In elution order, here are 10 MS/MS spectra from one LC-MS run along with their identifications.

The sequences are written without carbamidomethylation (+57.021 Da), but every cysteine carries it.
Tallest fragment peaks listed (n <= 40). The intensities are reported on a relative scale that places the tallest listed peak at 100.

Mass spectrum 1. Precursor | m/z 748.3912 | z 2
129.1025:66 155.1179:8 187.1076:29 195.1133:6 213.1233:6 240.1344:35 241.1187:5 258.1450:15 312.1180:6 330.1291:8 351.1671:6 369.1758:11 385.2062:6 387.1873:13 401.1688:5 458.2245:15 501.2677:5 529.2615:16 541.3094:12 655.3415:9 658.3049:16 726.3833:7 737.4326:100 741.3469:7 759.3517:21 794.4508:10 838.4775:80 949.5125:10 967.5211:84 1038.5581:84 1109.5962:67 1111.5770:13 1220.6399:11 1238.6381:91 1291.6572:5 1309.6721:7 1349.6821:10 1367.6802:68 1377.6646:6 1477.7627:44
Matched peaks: 187.1076 is y2 +PA; 385.2062 is y4 +PT; 541.3094 is y5 +R; 737.4326 is y7 +PV; 838.4775 is y8 +T; 967.5211 is y9 +E; 1038.5581 is y10 +A; 1109.5962 is y11 +A; 1238.6381 is y12 +E; 1367.6802 is y13 +E; 258.1450 is b2 +KE; 387.1873 is b3 +E; 458.2245 is b4 +A; 529.2615 is b5 +A; 658.3049 is b6 +E; 759.3517 is b7 +T; 1111.5770 is b10 +PVR; 1309.6721 is b12 +PT; 655.3415 is b12++; 949.5125 is y9-H2O; 1349.6821 is y13-H2O; 240.1344 is b2-H2O; 241.1187 is b2-NH3; 369.1758 is b3-H2O; 741.3469 is b7-H2O; 1291.6572 is b12-H2O; 501.2677 is a5; 312.1180 is int(EEA-H2O); 330.1291 is int(EEA); 401.1688 is int(EEAA)
ID: KEEAAETPVRPTPA (confident)
Monoisotopic mass: 1494.7678 Da; Measured neutral mass: 1494.768 Da

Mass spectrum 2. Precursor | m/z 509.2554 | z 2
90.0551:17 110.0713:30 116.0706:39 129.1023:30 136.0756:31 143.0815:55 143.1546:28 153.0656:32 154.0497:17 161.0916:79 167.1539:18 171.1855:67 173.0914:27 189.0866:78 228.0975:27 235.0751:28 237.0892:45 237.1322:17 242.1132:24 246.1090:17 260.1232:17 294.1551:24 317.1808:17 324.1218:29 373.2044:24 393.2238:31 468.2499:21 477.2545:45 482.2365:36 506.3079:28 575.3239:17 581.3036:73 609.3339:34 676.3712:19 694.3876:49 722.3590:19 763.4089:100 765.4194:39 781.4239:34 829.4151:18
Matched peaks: 90.0551 is y1 +A; 237.0892 is y2 +M[+15.9949]; 324.1218 is y3 +S; 829.4151 is y8; 189.0866 is b2 +ST; 246.1090 is b3 +G; 482.2365 is b5 +VH; 581.3036 is b6 +V; 694.3876 is b7 +L; 781.4239 is b8 +S; 173.0914 is y2-CH4SO; 260.1232 is y3-CH4SO; 609.3339 is y6-CH4SO; 765.4194 is y8-CH4SO; 228.0975 is b3-H2O; 676.3712 is b7-H2O; 763.4089 is b8-H2O; 161.0916 is a2; 477.2545 is prec-CH4SO++; 235.0751 is int(SM[+15.9949]); 237.1322 is int(VH); 294.1551 is int(GVH); 393.2238 is int(GVHV); 110.0713 is immonium H
ID: STGVHVLSM[+15.9949]A (confident)
Monoisotopic mass: 1016.4961 Da; Measured neutral mass: 1016.496 Da

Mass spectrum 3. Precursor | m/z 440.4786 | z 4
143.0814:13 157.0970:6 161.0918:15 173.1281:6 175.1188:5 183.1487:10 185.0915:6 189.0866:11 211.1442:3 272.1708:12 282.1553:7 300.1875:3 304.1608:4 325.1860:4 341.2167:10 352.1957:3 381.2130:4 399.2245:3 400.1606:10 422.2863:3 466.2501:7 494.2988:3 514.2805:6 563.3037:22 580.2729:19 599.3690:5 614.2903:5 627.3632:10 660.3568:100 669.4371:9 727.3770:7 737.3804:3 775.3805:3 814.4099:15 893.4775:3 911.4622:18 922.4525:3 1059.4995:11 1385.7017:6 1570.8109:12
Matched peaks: 175.1188 is y1 +R; 272.1708 is y2 +P; 466.2501 is y4 +GH; 563.3037 is y5 +P; 282.1553 is y5++; 660.3568 is y6 +P; 775.3805 is y7 +D; 922.4525 is y8 +F; 1059.4995 is y9 +H; 737.3804 is y13++; 1570.8109 is y14 +P; 189.0866 is b2 +ST; 161.0918 is a2; 157.0970 is int(PS-CO); 185.0915 is int(PS); 352.1957 is int(TIH); 399.2245 is int(TPSL); 400.1606 is int(HFD)
ID: STPSLTIHFDPPGHPR (confident)
Monoisotopic mass: 1757.8849 Da; Measured neutral mass: 1757.885 Da

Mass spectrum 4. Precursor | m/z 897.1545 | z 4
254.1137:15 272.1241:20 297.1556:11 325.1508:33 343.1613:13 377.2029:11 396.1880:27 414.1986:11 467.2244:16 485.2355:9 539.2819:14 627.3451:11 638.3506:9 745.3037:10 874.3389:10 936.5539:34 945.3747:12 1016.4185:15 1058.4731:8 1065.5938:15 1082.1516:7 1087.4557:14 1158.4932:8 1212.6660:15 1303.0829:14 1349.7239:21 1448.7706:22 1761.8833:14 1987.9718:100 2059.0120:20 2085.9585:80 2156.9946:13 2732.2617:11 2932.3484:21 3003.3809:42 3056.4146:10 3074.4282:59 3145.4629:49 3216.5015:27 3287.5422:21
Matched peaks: 377.2029 is y3 +TEK; 627.3451 is y5 +HL; 936.5539 is y8 +PVI; 1065.5938 is y9 +E; 1212.6660 is y10 +F; 1349.7239 is y11 +H; 2085.9585 is y17; 2156.9946 is y18 +A; 272.1241 is b3 +EAA; 343.1613 is b4 +A; 414.1986 is b5 +A; 485.2355 is b6 +A; 1761.8833 is y15-H3PO4; 1987.9718 is y17-H3PO4; 2059.0120 is y18-H3PO4; 2732.2617 is y24-H3PO4; 2932.3484 is y26-H3PO4; 3003.3809 is y27-H3PO4; 3074.4282 is y28-H3PO4; 3145.4629 is y29-H3PO4; 3216.5015 is y30-H3PO4; 3287.5422 is y31-H3PO4; 254.1137 is b3-H2O; 325.1508 is b4-H2O; 396.1880 is b5-H2O; 467.2244 is b6-H2O
ID: EAAAAAAAEKGEDDEAPES[+79.9663]EDVHFEPVIHLTEK (probable)
Monoisotopic mass: 3584.5832 Da; Measured neutral mass: 3584.589 Da

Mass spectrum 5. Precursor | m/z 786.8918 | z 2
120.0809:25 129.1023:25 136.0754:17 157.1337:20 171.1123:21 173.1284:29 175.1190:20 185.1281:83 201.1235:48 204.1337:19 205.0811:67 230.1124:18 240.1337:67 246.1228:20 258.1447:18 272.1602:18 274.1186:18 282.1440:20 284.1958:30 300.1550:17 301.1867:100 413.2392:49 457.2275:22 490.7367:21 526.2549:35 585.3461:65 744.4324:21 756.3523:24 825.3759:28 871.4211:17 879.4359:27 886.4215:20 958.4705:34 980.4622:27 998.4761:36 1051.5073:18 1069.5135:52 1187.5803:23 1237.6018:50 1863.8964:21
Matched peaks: 205.0811 is y2 +AD; 185.1281 is b2 +IA; 284.1958 is b3 +V; 413.2392 is b4 +E; 998.4761 is b10; 1069.5135 is b11 +A; 300.1550 is y3-H2O; 980.4622 is b10-H2O; 1051.5073 is b11-H2O; 1237.6018 is b13-H2O; 157.1337 is a2; 230.1124 is int(GTA); 240.1337 is int(AVS-H2O); 258.1447 is int(AVS); 272.1602 is int(TAV)
ID: IAVEPDNTGTAVSLAD (probable)
Monoisotopic mass: 1571.7679 Da; Measured neutral mass: 1571.769 Da

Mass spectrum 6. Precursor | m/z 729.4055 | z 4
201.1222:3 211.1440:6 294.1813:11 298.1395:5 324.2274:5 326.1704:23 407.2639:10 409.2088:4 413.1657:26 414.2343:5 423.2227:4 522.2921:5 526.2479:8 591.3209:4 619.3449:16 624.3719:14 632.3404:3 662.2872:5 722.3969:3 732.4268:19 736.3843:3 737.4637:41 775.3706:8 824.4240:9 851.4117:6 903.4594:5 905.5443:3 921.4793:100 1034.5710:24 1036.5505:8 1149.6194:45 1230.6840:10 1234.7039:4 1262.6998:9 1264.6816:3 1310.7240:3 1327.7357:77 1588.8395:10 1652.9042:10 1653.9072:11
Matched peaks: 824.4240 is y7; 921.4793 is y8 +P; 1230.6840 is y11 +PVL; 1327.7357 is y12 +P; 1652.9042 is y15 +PID; 414.2343 is b4; 624.3719 is b6 +PI; 905.5443 is b9 +LPA; 1149.6194 is b11 +ED; 1262.6998 is b12 +L; 201.1222 is a2; 1234.7039 is a12; 211.1440 is int(PI); 294.1813 is int(PPV); 298.1395 is int(PAE); 324.2274 is int(PIL); 326.1704 is int(DLP); 407.2639 is int(PPVL); 409.2088 is int(DPPV); 413.1657 is int(PAED); 423.2227 is int(PIDP); 526.2479 is int(PAEDL); 619.3449 is int(PIDPPV); 662.2872 is int(PSPNEH); 1653.9072 is y15 isotope
ID: LN[+0.9840]GKPILPAEDLPIDPPVLPSPNEHIK (probable)
Monoisotopic mass: 2913.5852 Da; Measured neutral mass: 2913.593 Da

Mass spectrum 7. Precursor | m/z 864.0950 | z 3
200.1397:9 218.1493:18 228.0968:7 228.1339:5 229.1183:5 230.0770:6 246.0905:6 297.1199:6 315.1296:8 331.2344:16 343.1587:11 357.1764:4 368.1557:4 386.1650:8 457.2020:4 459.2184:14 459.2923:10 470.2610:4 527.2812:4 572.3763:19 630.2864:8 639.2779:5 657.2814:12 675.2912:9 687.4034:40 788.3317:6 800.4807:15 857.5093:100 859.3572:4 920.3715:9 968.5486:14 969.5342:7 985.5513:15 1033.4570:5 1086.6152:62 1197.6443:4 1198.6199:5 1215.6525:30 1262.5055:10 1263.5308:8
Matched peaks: 218.1493 is y2 +AK; 331.2344 is y3 +I; 459.2923 is y4 +Q; 572.3763 is y5 +L; 687.4034 is y6 +D; 800.4807 is y7 +I; 857.5093 is y8 +G; 985.5513 is y9 +Q; 1086.6152 is y10 +T; 1215.6525 is y11 +E; 675.2912 is b8; 920.3715 is b10 +MN; 1033.4570 is b11 +I; 200.1397 is y2-H2O; 968.5486 is y9-NH3; 1197.6443 is y11-H2O; 1198.6199 is y11-NH3; 228.0968 is b3-H2O; 315.1296 is b4-H2O; 386.1650 is b5-H2O; 657.2814 is b8-H2O; 788.3317 is b9-H2O; 228.1339 is int(NI); 229.1183 is int(DL); 230.0770 is int(ND); 246.0905 is int(MN); 343.1587 is int(IND); 357.1764 is int(DLQ); 457.2020 is int(NIND); 470.2610 is int(IDLQ)
ID: ASSSAN[+0.9840]GVMNINDLETQGIDLQIAK (probable)
Monoisotopic mass: 2589.2592 Da; Measured neutral mass: 2589.263 Da

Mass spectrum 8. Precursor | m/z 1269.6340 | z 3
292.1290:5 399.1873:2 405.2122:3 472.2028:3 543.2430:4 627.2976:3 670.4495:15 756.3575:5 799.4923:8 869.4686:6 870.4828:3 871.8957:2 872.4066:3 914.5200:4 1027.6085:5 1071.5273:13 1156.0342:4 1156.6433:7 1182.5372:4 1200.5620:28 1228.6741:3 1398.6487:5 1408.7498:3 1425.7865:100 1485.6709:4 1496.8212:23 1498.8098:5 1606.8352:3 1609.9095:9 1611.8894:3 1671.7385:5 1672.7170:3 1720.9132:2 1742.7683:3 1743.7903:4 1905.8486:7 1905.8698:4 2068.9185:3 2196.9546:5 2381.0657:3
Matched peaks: 670.4495 is y6; 799.4923 is y7 +E; 914.5200 is y8 +D; 1027.6085 is y9 +L; 1156.6433 is y10 +E; 1425.7865 is y13 +PTA; 1496.8212 is y14 +A; 1609.9095 is y15 +L; 869.4686 is b7; 1071.5273 is b9 +SD; 1200.5620 is b10 +E; 1398.6487 is b12 +PT; 1485.6709 is b13 +S; 1671.7385 is b15 +GE; 1742.7683 is b16 +A; 871.8957 is b16++; 1905.8698 is b17 +Y; 2068.9185 is b18 +Y; 2196.9546 is b19 +Q; 2381.0657 is b21 +LA; 1408.7498 is y13-NH3; 1720.9132 is y16-NH3; 1182.5372 is b10-H2O; 292.1290 is int(YQ); 399.1873 is int(PTAE); 405.2122 is int(YQL); 472.2028 is int(PTSGE); 543.2430 is int(PTSGEA); 627.2976 is int(PTAELD)
ID: RPQWSTISDEPTSGEAYYQLAPTAELDEPLTVLK picked at isotope +1 (confident)
Monoisotopic mass: 3804.8734 Da; Measured neutral mass: 3805.880 Da (M+1 peak)

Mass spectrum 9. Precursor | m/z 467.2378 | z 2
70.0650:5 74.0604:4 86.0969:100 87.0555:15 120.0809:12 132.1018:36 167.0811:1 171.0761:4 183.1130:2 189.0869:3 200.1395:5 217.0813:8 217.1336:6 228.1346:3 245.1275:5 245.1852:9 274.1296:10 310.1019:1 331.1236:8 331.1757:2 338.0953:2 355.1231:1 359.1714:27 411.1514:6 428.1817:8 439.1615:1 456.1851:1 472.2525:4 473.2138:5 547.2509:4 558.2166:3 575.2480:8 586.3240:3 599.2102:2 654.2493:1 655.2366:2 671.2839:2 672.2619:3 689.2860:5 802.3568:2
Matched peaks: 132.1018 is y1 +L; 245.1852 is y2 +L; 217.0813 is b2 +TD; 331.1236 is b3 +N; 575.2480 is b5 +PF; 689.2860 is b6 +N; 586.3240 is y5-NH3; 411.1514 is b4-NH3; 558.2166 is b5-NH3; 672.2619 is b6-NH3; 74.0604 is a1; 189.0869 is a2; 547.2509 is a5; 200.1395 is int(NL-CO); 217.1336 is int(PF-CO); 228.1346 is int(NL); 245.1275 is int(PF); 359.1714 is int(NPF); 472.2525 is int(PFNL); 473.2138 is int(NPFN); 70.0650 is immonium P; 86.0969 is immonium L/I; 87.0555 is immonium N; 120.0809 is immonium F
ID: TDNPFNLL (confident)
Monoisotopic mass: 932.4603 Da; Measured neutral mass: 932.461 Da

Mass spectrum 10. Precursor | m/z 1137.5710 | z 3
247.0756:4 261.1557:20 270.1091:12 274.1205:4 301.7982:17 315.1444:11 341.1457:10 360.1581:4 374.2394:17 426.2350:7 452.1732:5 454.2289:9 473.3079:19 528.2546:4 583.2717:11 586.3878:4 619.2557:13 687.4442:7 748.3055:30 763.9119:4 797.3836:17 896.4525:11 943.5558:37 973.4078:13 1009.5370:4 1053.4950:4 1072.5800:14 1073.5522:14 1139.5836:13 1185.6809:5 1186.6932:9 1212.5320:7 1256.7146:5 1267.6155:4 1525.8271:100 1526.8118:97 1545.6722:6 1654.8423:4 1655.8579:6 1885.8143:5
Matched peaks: 261.1557 is y3 +GGK; 374.2394 is y4 +L; 473.3079 is y5 +V; 586.3878 is y6 +I; 687.4442 is y7 +T; 943.5558 is y10 +GAQ; 1072.5800 is y11 +E; 1185.6809 is y12 +L; 1256.7146 is y13 +A; 1525.8271 is y16 +PGD; 1654.8423 is y17 +E; 247.0756 is b2 +N[+0.9840]M; 360.1581 is b3 +L; 619.2557 is b5 +CV; 748.3055 is b6 +E; 973.4078 is b9 +PGA; 1212.5320 is b12-H2O; 270.1091 is int(PGD); 274.1205 is int(LC); 315.1444 is int(WQ); 341.1457 is int(PGDA); 454.2289 is int(PGDAL); 583.2717 is int(PGDALE); 1655.8579 is y17 isotope
ID: N[+0.9840]MLCVEPGAVGTWQVLEPGDALEGAQTIVLGGK (probable)
Monoisotopic mass: 3409.6898 Da; Measured neutral mass: 3409.691 Da

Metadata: Species: Sordaria macrospora. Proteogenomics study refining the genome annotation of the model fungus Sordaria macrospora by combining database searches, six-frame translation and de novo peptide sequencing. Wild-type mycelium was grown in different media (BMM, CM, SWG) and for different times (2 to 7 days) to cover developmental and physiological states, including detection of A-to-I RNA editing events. Sample details: strain: R19027 (wild type); genotype: wild type; genome: PRJNA391581; material: mycelium; time: 7 days; medium: BMM liquid medium; method: trypsin digestion, pH 8. The sample was digested using trypsin.